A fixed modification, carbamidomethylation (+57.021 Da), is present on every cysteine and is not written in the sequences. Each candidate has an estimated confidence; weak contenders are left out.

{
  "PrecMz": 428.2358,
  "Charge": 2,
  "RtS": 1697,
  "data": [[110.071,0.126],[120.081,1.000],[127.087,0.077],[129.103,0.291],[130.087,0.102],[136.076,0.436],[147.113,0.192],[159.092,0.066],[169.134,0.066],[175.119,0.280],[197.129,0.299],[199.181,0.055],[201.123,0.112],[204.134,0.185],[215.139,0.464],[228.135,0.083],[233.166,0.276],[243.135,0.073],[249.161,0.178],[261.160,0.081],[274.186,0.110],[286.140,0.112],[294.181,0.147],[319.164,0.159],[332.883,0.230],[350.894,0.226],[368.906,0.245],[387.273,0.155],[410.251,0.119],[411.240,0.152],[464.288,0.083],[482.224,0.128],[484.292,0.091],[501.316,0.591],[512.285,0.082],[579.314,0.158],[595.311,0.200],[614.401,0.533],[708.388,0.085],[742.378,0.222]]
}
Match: FLLYDGK
ID confidence: 75%
Alternative assignments: IYDGLFK, 25%
The fragments do not clearly separate these candidates.
Precursor neutral mass: 854.457 Da
Assignments (top candidate): 120.081: imm F, 129.103: y1-H2O, 130.087: y1-NH3, 136.076: imm Y, 147.113: y1, 204.134: y2, 233.166: a2, 261.160: b2, 319.164: y3, 482.224: y4, 595.311: y5, 708.388: y6

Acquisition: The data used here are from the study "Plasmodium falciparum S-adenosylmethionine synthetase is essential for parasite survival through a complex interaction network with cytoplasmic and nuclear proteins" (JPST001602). The sample: organism: Plasmodium falciparum; strain: NF54; extract: streptavidin pull-down of biotinylated proteins; method: nanoLC-MS/MS Orbitrap Exploris 480 DDA positive mode. The proteins had been digested by trypsin. Peptides were fragmented with HCD.